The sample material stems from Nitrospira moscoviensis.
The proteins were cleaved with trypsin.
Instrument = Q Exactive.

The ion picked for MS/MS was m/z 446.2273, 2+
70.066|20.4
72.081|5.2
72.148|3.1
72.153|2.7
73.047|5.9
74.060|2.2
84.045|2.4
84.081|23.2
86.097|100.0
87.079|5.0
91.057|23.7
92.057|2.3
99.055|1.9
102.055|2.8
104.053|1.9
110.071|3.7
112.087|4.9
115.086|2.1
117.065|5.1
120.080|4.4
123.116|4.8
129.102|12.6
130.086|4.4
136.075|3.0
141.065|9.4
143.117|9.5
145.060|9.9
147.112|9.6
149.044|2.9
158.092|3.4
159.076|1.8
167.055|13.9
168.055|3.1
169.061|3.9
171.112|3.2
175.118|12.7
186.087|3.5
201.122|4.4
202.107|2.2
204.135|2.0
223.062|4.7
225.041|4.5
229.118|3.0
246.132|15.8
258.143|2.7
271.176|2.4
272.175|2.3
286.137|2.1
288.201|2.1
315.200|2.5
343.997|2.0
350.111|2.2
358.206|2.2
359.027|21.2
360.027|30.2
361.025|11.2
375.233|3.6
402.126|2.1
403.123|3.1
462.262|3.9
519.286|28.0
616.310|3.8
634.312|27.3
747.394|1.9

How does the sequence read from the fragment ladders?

Converting the precursor at m/z 446.2273 (2+) to neutral mass gives 890.440 Da.

y ladder, read from the C-terminal end, beginning with water plus a proton (19.018):
y1 175.118: +156.100 = R
y2 288.201: +113.083 = L/I
y3 375.233: +87.032 = S
y4 462.262: +87.029 = S
y5 519.286: +57.024 = G
y6 634.312: +115.026 = D
y7 747.394: +113.082 = L/I
Whole peptide (MH+) minus the last y ion: 144.05 = maybe G + S; order not shown

The b series is read from the N-terminus and starts from a proton (1.007):
b2 145.060: +144.053 = maybe G + S; order not shown
b3 258.143: +113.083 = L/I

Sequence with mass gaps: <gap 144.053>LDGSSLR. L = Leu or Ile.

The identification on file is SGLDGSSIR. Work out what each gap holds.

- SG: calculated 144.053, observed 144.053
Total: 890.446 Da calculated, 890.440 Da from the precursor.

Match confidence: high
Fragment ions: 175.118 [y1 +R], 288.201 [y2 +I], 375.233 [y3 +S], 462.262 [y4 +S], 519.286 [y5 +G], 634.312 [y6 +D], 747.394 [y7 +L], 145.060 [b2 +SG], 258.143 [b3 +L], 158.092 [y1-NH3], 271.176 [y2-NH3], 358.206 [y3-NH3], 117.065 [a2], 286.137 [internal-GLD], 86.097 [immonium L/I], 112.087 [immonium R-NH3]